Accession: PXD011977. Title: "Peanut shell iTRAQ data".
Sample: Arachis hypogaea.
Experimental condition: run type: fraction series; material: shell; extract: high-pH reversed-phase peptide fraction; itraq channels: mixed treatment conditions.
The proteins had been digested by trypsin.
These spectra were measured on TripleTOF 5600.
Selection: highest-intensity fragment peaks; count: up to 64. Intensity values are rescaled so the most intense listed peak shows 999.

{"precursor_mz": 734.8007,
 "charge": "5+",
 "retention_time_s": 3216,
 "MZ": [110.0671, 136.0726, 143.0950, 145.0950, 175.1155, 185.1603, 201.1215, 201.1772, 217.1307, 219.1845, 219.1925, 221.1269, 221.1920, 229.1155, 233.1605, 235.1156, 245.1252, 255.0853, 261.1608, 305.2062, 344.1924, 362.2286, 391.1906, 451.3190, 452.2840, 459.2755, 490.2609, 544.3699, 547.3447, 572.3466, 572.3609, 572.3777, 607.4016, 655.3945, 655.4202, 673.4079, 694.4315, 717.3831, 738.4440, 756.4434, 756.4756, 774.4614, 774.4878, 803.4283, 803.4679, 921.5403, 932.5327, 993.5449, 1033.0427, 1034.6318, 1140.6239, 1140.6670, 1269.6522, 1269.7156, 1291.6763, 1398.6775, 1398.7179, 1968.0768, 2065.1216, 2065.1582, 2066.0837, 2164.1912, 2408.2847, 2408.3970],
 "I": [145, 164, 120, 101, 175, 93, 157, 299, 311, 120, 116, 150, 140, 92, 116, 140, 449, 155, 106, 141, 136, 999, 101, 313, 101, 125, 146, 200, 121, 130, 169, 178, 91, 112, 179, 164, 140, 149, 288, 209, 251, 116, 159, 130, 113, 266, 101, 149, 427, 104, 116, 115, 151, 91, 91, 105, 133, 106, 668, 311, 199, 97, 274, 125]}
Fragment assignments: y1 at 175.1155 | y3 at 391.1906 | y4 at 490.2609 | y6 at 717.3831 | y8 at 993.5449 | y9 at 1140.6239 | y10 at 1269.6522 | y11 at 1398.6775 | y13 at 1968.0768 | y14 at 2065.1216 | y14^2 at 1033.0427 | y15 at 2164.1912 | y17 at 2408.2847 | y17^3 at 803.4283 | b1 at 362.2286 | b3 at 572.3777 | b4 at 673.4079 | b5 at 774.4614 | b6 at 921.5403 | b7 at 1034.6318 | b4-H2O at 655.4202 | b5-H2O at 756.4434 | a3 at 544.3699 | int(VE-CO) at 201.1215 | int(VE) at 229.1155 | int(FI) at 261.1608
Plausible peptides: {"[iTRAQ8plex]-GPITTFIVEPFVPHK[iTRAQ8plex]EEFYLNIVSER": "near certain"}
Chemical formula: C159[13C]14H265N39[15N]2O46 | Protein: ATP citrate synthase (Ahy_A05g025243, A0A445D8E6) | Precursor neutral mass: 3668.967 Da | Order not fixed by the main ion series: P2-I3, V8-E9, P10-F11, H14-K15, Y19-L20, N21-I22, S24-E25